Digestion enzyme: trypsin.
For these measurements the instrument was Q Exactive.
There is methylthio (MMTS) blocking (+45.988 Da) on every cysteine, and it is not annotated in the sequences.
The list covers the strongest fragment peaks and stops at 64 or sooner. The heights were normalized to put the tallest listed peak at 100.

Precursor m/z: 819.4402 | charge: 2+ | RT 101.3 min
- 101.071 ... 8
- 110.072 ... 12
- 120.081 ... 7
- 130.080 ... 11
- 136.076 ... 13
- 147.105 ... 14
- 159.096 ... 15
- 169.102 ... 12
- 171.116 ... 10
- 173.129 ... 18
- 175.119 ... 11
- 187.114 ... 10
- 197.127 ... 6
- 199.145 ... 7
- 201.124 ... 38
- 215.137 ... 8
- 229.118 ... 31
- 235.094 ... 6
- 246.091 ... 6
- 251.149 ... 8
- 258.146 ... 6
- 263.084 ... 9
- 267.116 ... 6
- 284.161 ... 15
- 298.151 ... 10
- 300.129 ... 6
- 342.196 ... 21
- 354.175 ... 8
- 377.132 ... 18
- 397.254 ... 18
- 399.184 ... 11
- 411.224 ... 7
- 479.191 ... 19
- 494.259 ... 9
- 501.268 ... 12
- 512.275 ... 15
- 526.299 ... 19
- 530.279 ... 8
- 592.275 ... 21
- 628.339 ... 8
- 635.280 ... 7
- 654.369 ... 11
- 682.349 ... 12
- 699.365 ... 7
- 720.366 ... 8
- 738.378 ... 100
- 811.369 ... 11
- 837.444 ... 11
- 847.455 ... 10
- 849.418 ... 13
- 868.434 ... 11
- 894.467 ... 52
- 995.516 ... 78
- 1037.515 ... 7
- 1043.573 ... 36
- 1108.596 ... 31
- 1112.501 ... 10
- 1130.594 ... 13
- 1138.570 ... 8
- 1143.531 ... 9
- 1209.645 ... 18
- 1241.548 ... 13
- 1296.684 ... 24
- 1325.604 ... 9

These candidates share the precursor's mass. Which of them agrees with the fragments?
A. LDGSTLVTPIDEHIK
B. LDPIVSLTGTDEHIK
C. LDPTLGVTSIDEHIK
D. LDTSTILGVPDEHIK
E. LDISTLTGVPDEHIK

The answer is E. Ion types: b and y; matched: 3 for A, 3 for B, 3 for C, 6 for D and 12 for E.

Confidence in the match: very high
Matched peaks:
m/z 110.07: imm(H)
m/z 197.13: internal VP
m/z 201.12: a2
m/z 215.14: internal TL
m/z 229.12: b2
m/z 251.15: internal HI
m/z 258.15: internal TGV
m/z 342.20: b3
m/z 397.25: y3
m/z 411.22: b4-18
m/z 479.19: internal PDEH
m/z 512.28: b5-18
m/z 526.30: y4
m/z 530.28: b5
m/z 592.28: internal PDEHI
m/z 720.37: y6-18
m/z 738.38: y6
m/z 837.44: y7
m/z 894.47: y8
m/z 995.52: y9
m/z 1108.60: y10
m/z 1209.65: y11
m/z 1296.68: y12